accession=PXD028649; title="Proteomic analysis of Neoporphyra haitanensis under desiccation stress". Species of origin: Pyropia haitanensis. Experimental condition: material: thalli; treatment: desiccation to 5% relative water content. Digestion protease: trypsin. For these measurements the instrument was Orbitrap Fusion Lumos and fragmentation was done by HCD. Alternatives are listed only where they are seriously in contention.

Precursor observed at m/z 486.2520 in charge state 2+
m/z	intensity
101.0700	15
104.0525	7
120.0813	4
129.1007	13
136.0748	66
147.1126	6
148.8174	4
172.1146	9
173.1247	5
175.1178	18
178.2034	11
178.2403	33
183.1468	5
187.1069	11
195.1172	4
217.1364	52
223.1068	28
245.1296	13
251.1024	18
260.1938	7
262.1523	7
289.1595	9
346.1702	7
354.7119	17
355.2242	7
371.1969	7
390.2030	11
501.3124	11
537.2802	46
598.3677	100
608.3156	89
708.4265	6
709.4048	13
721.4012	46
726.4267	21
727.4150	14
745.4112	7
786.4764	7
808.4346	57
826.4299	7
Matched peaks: 608.3156: y5; 136.0748: immonium Y; 808.4346: y7; 537.2802: y4; 721.4012: y6; 223.1068: a2; 175.1178: y1; 251.1024: b2; 101.0700: immonium Q; 390.2030: y3; 262.1523: y2; 346.1702: b3-18; 120.0813: immonium F
Match: YSIAFQSR, 99%
Mods: none
Molecular formula: C44H66N12O13
Calculated monoisotopic mass: 970.4872 Da
Precursor error: +2.3 ppm
Bonds covered: 7 of 7
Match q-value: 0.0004
Observed mass: 970.489 Da